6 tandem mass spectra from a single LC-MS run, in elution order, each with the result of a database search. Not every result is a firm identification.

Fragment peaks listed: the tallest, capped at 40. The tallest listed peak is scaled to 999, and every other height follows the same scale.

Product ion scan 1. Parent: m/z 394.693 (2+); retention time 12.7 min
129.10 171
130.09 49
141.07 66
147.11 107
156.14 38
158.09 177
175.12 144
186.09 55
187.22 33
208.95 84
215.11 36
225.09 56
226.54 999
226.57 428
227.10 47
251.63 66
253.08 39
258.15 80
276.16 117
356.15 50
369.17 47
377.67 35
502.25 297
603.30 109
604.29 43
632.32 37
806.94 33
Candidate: NATPEEK
Confidence: fairly confident
Next best: none found
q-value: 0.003
Observed mass: 787.371 Da
Identified fragments:
129.10 171 y1-H2O
130.09 49 y1-NH3
141.07 66 unassigned
147.11 107 y1
156.14 38 unassigned
158.09 177 a2
175.12 144 unassigned
186.09 55 b2
187.22 33 unassigned
208.95 84 unassigned
215.11 36 unassigned
225.09 56 unassigned
226.54 999 unassigned
226.57 428 unassigned
227.10 47 unassigned
251.63 66 y4^2
253.08 39 unassigned
258.15 80 y2-H2O
276.16 117 y2
356.15 50 internal PEE
369.17 47 unassigned
377.67 35 unassigned
502.25 297 y4
603.30 109 y5
604.29 43 unassigned
632.32 37 unassigned
806.94 33 unassigned

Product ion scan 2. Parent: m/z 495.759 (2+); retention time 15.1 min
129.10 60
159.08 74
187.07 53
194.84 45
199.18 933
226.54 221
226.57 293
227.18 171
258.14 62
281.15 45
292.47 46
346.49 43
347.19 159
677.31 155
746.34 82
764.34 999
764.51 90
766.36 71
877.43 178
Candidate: IISSQDAQ(deam)K
Confidence: fairly confident
Next best: none found
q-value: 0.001
Observed mass: 989.503 Da
Identified fragments:
129.10 60 y1-H2O
159.08 74 internal DA-CO
187.07 53 internal DA
194.84 45 unassigned
199.18 933 a2
226.54 221 unassigned
226.57 293 unassigned
227.18 171 b2
258.14 62 y2-H2O
281.15 45 unassigned
292.47 46 unassigned
346.49 43 unassigned
347.19 159 y3
677.31 155 y6
746.34 82 y7-H2O
764.34 999 y7
764.51 90 unassigned
766.36 71 unassigned
877.43 178 y8

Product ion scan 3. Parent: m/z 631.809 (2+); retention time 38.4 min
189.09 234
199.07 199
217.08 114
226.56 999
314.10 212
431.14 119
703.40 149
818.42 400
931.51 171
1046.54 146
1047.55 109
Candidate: DTDLDAEDLKK
Confidence: fairly confident
Next best: none found
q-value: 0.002
Observed mass: 1261.603 Da
Identified fragments:
189.09 234 a2
199.07 199 b2-H2O
217.08 114 b2
226.56 999 unassigned
314.10 212 b3-H2O
431.14 119 internal DAED
703.40 149 y6
818.42 400 y7
931.51 171 y8
1046.54 146 y9
1047.55 109 unassigned

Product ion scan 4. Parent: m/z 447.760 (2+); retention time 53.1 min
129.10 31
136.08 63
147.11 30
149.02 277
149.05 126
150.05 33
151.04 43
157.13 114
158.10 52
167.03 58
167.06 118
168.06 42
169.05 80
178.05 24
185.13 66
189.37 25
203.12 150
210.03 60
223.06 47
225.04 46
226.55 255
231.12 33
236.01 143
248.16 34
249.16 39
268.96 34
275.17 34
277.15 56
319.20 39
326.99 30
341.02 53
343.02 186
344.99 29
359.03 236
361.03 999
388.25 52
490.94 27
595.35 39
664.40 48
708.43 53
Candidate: MVYILGAK
Confidence: tentative
Next best: none found
Observed mass: 893.505 Da
Identified fragments:
129.10 31 y1-H2O
136.08 63 immonium Y
147.11 30 y1
149.02 277 unassigned
149.05 126 unassigned
150.05 33 unassigned
151.04 43 unassigned
157.13 114 unassigned
158.10 52 unassigned
167.03 58 unassigned
167.06 118 unassigned
168.06 42 unassigned
169.05 80 unassigned
178.05 24 unassigned
185.13 66 unassigned
189.37 25 unassigned
203.12 150 a2
210.03 60 unassigned
223.06 47 unassigned
225.04 46 unassigned
226.55 255 unassigned
231.12 33 b2
236.01 143 unassigned
248.16 34 unassigned
249.16 39 unassigned
268.96 34 unassigned
275.17 34 y3
277.15 56 unassigned
319.20 39 unassigned
326.99 30 unassigned
341.02 53 unassigned
343.02 186 unassigned
344.99 29 unassigned
359.03 236 unassigned
361.03 999 unassigned
388.25 52 y4
490.94 27 unassigned
595.35 39 unassigned
664.40 48 y6
708.43 53 unassigned

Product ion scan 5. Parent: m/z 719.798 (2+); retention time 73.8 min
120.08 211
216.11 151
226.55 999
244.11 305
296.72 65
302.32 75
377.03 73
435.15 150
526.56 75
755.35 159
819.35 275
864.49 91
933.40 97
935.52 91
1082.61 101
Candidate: GWFDNPMRPGM(ox)D
Confidence: tentative
Next best: GWFDNPM(ox)RPGMD (doubtful); GWFDNPMRP(ox)GMD (doubtful)
Too few site-determining ions to place the modification firmly.
Observed mass: 1437.581 Da
Identified fragments under the best match:
120.08 211 immonium F
216.11 151 a2
226.55 999 unassigned
244.11 305 b2
296.72 65 unassigned
302.32 75 unassigned
377.03 73 unassigned
435.15 150 y4
526.56 75 unassigned
755.35 159 y7-CH4SO
819.35 275 y7
864.49 91 unassigned
933.40 97 y8
935.52 91 unassigned
1082.61 101 unassigned

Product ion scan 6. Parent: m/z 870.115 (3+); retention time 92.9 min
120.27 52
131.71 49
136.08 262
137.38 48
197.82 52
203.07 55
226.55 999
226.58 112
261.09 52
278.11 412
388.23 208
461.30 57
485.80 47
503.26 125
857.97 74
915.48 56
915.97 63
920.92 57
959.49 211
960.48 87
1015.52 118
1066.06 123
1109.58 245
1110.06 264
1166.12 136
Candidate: YNISTISDIERFPIIEVDN(deam)GGVR
Confidence: fairly confident
Next best: none found
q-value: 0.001
Observed mass: 2607.323 Da
Identified fragments:
120.27 52 unassigned
131.71 49 unassigned
136.08 262 immonium Y
137.38 48 unassigned
197.82 52 unassigned
203.07 55 unassigned
226.55 999 unassigned
226.58 112 unassigned
261.09 52 b2-NH3
278.11 412 b2
388.23 208 y4
461.30 57 unassigned
485.80 47 unassigned
503.26 125 y5
857.97 74 y15^2
915.48 56 y16^2
915.97 63 unassigned
920.92 57 unassigned
959.49 211 y9
960.48 87 unassigned
1015.52 118 y18^2
1066.06 123 y19^2
1109.58 245 y20^2
1110.06 264 unassigned
1166.12 136 y21^2

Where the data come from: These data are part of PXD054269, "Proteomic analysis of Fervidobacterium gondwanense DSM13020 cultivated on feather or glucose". Taxonomy: Fervidobacterium gondwanense DSM 13020. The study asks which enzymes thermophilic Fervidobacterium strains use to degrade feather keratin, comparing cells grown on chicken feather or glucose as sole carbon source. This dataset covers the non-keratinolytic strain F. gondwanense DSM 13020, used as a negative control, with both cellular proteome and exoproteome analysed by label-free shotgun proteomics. Experimental condition: strain: DSM 13020; genome: CP126501. The protease here was trypsin. What were the spectra measured on? Orbitrap Exploris 480.